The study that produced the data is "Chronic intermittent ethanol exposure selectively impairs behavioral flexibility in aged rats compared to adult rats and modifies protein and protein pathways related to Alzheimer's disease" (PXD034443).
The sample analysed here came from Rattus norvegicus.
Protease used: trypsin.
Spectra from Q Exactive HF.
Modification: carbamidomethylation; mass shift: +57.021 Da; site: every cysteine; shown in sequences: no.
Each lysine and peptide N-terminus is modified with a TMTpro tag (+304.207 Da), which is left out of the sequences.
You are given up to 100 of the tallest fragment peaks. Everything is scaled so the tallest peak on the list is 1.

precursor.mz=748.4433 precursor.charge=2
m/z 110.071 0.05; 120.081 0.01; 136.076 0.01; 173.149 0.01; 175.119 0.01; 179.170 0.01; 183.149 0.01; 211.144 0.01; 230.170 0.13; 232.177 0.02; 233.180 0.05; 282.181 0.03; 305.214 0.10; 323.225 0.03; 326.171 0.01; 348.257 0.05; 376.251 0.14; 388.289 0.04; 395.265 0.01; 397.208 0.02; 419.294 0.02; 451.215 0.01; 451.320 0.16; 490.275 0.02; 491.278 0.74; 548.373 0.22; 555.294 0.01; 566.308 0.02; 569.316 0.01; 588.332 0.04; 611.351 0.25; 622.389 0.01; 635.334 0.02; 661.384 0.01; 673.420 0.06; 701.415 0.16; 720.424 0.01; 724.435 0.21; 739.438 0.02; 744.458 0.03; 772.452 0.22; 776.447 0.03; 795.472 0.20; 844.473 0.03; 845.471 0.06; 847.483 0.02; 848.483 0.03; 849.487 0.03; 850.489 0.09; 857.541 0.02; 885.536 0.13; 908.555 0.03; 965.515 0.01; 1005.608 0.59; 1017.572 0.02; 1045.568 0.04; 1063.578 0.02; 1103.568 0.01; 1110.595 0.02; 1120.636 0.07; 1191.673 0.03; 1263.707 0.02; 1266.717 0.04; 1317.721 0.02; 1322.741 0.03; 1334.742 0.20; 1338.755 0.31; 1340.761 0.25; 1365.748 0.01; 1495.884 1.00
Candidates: {"ADPLALCK": "very high"}
Theoretical neutral mass: 1494.8725 Da | Precursor error: -0.3 ppm | From protein: G protein-regulated inducer of neurite outgrowth 1 (Gprin1, A0A8I6AJM0) | Position in protein: 462-469 | Precursor neutral mass: 1494.872 Da | Stretches of unproven order: none
Assigned peaks:
prec	1495.884
b2	491.278
y6	1005.608
y2	611.351
b5	772.452
y3	724.435
y4	795.472
b4	701.415
y1	451.320
b1	376.251
b6	885.536
intact tag	305.214
y7	1120.636
a4	673.420
a1	348.257
b7	1045.568
b3	588.332
internal-PLA	282.181
a5	744.458
y5	908.555
internal-DPLA	397.208
prec-H2O++	739.438
a6	857.541
a7	1017.572
internal-PL	211.144
internal-PLAL	395.265
internal-PL-CO	183.149
internal-PLALC	555.294
internal-DPL	326.171